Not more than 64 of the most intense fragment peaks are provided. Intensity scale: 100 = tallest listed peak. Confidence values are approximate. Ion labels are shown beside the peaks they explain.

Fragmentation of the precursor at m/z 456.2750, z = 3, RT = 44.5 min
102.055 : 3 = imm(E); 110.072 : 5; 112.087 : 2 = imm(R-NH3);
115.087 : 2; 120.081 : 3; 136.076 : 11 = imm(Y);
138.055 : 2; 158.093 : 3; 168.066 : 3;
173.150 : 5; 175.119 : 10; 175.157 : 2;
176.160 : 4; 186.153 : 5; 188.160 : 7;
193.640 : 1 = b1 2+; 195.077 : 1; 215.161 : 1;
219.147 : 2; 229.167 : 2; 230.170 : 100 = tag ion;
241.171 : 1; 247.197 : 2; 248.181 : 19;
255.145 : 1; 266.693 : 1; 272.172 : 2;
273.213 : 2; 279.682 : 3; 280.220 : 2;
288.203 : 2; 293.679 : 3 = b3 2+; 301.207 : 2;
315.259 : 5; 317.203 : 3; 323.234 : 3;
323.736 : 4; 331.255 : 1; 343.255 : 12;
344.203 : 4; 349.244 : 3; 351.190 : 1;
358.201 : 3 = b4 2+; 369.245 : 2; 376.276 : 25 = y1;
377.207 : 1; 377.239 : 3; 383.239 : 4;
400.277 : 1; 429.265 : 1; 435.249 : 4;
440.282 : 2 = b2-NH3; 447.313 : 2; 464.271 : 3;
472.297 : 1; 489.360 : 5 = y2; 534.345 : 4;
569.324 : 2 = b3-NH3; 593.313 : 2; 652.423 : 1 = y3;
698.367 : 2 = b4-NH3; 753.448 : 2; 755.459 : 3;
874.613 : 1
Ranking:
- [+229.1629]-RAEEYLK[+229.1629] (high)
PTMs: a TMT 6/10/11-plex tag on the N-terminus and a TMT 6/10/11-plex tag on K7 | Elemental formula: C56[13C]8H105N13[15N]2O17 | Share of listed intensity explained: 49% | Bonds covered: 5 of 6 | Observed mass: 1365.803 Da

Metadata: The protease used was trypsin. Tandem mass spectra were obtained on Q Exactive HF by means of HCD fragmentation.